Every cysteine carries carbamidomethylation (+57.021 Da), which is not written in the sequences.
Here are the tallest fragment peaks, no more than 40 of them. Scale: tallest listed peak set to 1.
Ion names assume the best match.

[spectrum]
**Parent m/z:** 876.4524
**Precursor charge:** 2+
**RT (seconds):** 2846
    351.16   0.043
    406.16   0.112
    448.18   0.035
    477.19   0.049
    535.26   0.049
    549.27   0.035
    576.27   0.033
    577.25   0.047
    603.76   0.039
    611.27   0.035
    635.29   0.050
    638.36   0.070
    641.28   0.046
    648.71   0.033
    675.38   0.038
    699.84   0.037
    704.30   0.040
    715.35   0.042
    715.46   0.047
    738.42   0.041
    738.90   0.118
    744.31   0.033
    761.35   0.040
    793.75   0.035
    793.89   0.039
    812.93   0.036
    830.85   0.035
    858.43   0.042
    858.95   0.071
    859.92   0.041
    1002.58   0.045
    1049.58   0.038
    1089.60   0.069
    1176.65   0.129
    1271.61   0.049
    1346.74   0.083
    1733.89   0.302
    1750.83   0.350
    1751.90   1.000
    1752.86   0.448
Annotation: b3+ = 406.16; b4+ = 477.19; b5+ = 576.27; y12++ = 638.36; y6+ = 715.46; y14++ = 738.42; y9+ = 1002.58; y10+ = 1089.60; y11+ = 1176.65; y13+ = 1346.74; prec+ = 1751.90
Assignment: EFEAVSSGTEVELVKK - 90%
PTMs: none
Precursor error: -4.9 ppm
Intensity explained: 43%
Cleavages seen: 7 of 15
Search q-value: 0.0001
Order not shown by the fragments: E1-F2, G8-E10, V11-K16

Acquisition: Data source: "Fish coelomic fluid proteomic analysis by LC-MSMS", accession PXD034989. The peptides result from digestion with trypsin. Instrument = timsTOF Pro.